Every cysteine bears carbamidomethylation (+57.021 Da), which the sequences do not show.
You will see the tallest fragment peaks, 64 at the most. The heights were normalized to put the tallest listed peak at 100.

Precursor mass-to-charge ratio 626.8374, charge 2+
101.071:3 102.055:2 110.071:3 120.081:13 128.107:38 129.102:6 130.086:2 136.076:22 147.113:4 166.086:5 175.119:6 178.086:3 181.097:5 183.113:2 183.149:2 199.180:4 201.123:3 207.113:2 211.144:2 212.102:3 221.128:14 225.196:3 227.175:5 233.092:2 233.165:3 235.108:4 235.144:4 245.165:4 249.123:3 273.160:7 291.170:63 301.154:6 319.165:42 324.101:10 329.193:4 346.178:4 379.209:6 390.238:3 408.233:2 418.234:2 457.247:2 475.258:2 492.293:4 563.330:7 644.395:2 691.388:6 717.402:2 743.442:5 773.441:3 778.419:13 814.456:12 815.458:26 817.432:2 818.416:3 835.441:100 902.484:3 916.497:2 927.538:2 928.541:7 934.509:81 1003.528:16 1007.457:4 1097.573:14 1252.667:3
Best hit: (+42.01)-LYVGSQALGFR - fair, 75%
Neutral mass: 1251.660 Da
Assigned peaks: 175.119 -> y1 +R | 379.209 -> y3 +GF | 492.293 -> y4 +L | 563.330 -> y5 +A | 691.388 -> y6 +Q | 778.419 -> y7 +S | 835.441 -> y8 +G | 934.509 -> y9 +V | 1097.573 -> y10 +Y | 319.165 -> b2 +(+42.01)-LY | 418.234 -> b3 +V | 475.258 -> b4 +G | 817.432 -> y8-H2O | 818.416 -> y8-NH3 | 916.497 -> y9-H2O | 301.154 -> b2-H2O | 457.247 -> b4-H2O | 128.107 -> a1 | 291.170 -> a2 | 390.238 -> a3 | 1252.667 -> p | 101.071 -> Q immonium | 120.081 -> F immonium | 136.076 -> Y immonium

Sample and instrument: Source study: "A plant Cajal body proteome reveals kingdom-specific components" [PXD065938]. The sample originates from Nicotiana benthamiana. Cleaved with trypsin. These are deconvoluted peaks, so an ion of higher charge, the precursor included, can appear at its 1+ m/z.